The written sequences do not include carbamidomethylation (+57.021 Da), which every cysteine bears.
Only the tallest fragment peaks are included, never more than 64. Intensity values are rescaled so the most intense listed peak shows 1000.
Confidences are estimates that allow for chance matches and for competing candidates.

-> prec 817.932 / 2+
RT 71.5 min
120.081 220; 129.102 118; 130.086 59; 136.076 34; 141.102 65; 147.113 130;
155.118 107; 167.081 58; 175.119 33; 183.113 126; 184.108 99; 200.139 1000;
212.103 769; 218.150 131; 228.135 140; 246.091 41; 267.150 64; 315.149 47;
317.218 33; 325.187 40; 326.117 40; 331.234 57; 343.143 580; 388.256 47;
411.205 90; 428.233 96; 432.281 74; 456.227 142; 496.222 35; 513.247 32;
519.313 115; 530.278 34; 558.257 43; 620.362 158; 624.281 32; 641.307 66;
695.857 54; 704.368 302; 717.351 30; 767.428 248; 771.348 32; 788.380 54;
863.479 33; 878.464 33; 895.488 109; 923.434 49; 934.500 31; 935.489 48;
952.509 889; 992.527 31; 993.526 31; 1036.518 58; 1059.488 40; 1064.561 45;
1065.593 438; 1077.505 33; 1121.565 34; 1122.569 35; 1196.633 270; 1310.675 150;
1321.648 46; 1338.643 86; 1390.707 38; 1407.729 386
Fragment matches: {"y1 +K": 147.113, "y2 +A": 218.150, "y3 +L": 331.234, "y4 +T": 432.281, "y5 +S": 519.313, "y6 +T": 620.362, "y7 +F": 767.428, "y8 +Q": 895.488, "y9 +G": 952.509, "y10 +L": 1065.593, "y11 +M": 1196.633, "y12 +N": 1310.675, "y13 +P": 1407.729, "y13^2+": 704.368, "b2 +NI": 228.135, "b3 +P": 325.187, "y1-H2O": 129.102, "y1-NH3": 130.086, "y8-NH3": 878.464, "y9-H2O": 934.500, "y9-NH3": 935.489, "y13-NH3": 1390.707, "y13-NH3^2+": 695.857, "a2": 200.139, "PN-CO internal": 184.108, "PN internal": 212.103, "NM internal": 246.091, "PNM internal": 343.143, "IPNM internal": 456.227, "PNMLG internal": 513.247, "PNMLGQ internal": 641.307, "Imm-F": 120.081}
Suggested sequence: NIPNMLGQFTSTLAK (confident, 99%)
Calculated mass: 1633.8498 Da | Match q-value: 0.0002 | Stretches of unproven order: N1-I2

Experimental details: Protease for the digest: trypsin. Tandem mass spectra were obtained on Orbitrap Exploris 480 by means of HCD fragmentation.